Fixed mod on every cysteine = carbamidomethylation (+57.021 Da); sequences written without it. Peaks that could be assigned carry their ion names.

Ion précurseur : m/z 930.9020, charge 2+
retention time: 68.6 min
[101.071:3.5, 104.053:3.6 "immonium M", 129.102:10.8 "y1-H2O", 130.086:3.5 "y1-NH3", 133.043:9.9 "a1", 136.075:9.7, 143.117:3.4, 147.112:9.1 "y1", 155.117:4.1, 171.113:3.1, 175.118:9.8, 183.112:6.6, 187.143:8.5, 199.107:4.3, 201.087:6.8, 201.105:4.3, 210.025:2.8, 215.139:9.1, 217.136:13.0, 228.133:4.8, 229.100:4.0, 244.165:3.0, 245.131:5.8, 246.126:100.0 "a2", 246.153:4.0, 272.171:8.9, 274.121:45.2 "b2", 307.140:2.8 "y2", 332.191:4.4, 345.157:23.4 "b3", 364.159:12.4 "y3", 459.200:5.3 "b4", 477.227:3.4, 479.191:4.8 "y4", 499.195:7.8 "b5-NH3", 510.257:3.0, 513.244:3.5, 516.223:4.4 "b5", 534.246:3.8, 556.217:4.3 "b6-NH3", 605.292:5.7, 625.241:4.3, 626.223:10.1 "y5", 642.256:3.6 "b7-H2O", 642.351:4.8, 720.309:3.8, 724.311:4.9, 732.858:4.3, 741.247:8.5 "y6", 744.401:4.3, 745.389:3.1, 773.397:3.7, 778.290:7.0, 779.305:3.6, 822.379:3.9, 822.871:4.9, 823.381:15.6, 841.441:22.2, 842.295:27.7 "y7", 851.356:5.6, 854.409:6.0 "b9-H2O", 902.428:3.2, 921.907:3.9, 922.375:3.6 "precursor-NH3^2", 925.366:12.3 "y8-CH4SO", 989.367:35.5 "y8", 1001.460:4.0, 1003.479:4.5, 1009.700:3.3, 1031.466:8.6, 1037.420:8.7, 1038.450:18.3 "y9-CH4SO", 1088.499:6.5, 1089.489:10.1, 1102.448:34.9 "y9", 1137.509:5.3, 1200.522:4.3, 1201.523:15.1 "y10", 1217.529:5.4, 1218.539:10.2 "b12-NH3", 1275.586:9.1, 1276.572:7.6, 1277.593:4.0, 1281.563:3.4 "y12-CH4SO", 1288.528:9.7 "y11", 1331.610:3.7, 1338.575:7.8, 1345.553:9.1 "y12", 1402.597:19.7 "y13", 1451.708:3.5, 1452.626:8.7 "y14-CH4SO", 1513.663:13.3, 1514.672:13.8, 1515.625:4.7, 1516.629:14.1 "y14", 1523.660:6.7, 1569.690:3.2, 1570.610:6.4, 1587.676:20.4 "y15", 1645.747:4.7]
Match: CIANGGSVLFTDM[Oxidation]DGCK (0.99)
Modifications: oxidation on M13
Elemental formula: C75H121N21O28S3
Calculated monoisotopic mass: 1859.7852 Da
Precursor mass error: +2.3 ppm
Cleavages seen: 15 of 16
Source protein: Uncharacterized protein (AXG93_2193s1040, A0A176VRI4)
Residues: 55-71
Order not fixed by the main ion series: C1-I2

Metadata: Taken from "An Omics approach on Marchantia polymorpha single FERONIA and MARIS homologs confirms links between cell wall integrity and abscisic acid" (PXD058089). Organism(s): Marchantia polymorpha. Sample conditions: run type: fraction series; material: thallus with rhizoids; pooled conditions: Tak-1, Tak-2, Mpfer-1, Mpmri-1; extract: strong cation exchange fractionation; fraction: SCX fraction 5. Digestion protease: trypsin. Instrument used: Q Exactive Plus. Fragmentation used: HCD.